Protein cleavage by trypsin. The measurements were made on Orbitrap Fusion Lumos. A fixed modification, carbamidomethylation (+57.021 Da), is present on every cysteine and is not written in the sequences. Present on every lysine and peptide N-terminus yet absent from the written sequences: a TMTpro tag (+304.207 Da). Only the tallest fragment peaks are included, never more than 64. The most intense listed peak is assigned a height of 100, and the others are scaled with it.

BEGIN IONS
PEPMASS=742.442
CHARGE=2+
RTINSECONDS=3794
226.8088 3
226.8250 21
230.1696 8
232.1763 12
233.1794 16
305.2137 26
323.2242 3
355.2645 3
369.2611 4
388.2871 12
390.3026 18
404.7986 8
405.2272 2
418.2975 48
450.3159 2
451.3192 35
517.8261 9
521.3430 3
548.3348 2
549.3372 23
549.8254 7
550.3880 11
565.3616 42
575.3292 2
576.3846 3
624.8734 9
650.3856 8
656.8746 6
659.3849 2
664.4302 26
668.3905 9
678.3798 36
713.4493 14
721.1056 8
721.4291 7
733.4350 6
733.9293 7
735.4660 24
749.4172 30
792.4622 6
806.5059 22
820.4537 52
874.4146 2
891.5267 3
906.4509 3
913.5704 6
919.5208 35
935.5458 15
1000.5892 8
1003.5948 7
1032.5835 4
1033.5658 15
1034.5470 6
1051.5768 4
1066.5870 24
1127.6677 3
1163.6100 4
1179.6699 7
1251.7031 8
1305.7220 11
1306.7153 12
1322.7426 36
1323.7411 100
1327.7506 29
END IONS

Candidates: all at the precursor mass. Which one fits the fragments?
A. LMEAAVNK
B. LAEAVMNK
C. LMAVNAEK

The peptide is LMEAAVNK (A). Matching the b and y ions to the spectrum gives 14 for A, 6 for B and 6 for C.

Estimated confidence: 99%
Peak annotations: 451.3192 -> y1+, 565.3616 -> y2+, 664.4302 -> y3+, 735.4660 -> y4+, 806.5059 -> y5+, 935.5458 -> y6+, 1066.5870 -> y7+, 418.2975 -> b1+, 549.3372 -> b2+, 678.3798 -> b3+, 749.4172 -> b4+, 820.4537 -> b5+, 919.5208 -> b6+, 1033.5658 -> b7+, 548.3348 -> y2-NH3+, 390.3026 -> a1+, 521.3430 -> a2+, 650.3856 -> a3+, 792.4622 -> a5+, 891.5267 -> a6+, 733.4350 -> p-H2O++, 733.9293 -> p-NH3++, 305.2137 -> cleaved tag